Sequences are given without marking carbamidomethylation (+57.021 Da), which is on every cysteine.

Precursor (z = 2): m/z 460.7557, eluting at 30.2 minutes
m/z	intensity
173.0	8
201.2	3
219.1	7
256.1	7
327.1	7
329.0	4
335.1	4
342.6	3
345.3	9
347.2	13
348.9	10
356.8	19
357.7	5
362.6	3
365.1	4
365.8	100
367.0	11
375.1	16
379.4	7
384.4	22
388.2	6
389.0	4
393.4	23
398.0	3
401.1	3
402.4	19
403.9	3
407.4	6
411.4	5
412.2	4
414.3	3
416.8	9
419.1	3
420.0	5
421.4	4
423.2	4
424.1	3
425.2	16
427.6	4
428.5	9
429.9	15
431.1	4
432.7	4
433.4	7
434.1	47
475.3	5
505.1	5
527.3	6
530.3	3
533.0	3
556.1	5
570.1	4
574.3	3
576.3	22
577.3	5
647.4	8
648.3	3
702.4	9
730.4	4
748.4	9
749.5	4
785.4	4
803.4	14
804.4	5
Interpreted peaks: 219.1 is y2 +TV | 347.2 is y3 +K | 475.3 is y4 +Q | 576.3 is y5 +T | 647.4 is y6 +A | 748.4 is y7 +T | 425.2 is y8++ +T | 173.0 is b2 +AT | 345.3 is b4 +TA | 574.3 is b6 +TQ | 702.4 is b7 +K | 803.4 is b8 +T | 402.4 is b8++ | 201.2 is y2-H2O | 730.4 is y7-H2O | 365.8 is y7-H2O++ | 256.1 is b3-H2O | 327.1 is b4-H2O | 785.4 is b8-H2O | 577.3 is y5 iso1 | 648.3 is y6 iso1 | 749.5 is y7 iso1 | 804.4 is b8 iso1
Best hit: ATTATQKTV
Chance of being right: 0.99
Mods: none
Molecular formula: C38H69N11O15
Error: -0.7 ppm
Bond coverage: 8 of 8
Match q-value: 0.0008
Peptide ends: one end was not made by the enzyme
Order not shown by the fragments: none

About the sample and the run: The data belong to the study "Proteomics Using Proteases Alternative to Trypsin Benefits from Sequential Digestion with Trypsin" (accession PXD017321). This sample is of Schizosaccharomyces pombe OY26 origin. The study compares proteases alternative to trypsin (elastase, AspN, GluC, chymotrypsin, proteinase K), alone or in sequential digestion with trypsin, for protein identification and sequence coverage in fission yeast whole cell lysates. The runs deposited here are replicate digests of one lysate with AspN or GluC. Experimental condition: strain: oy26; material: whole cell lysate; extract: in-gel digest with AspN. Digestion enzyme: Asp-N. Tandem mass spectra were obtained on LTQ Orbitrap Elite by means of CID fragmentation. MS2 resolution: low (0.5 m/z tolerance).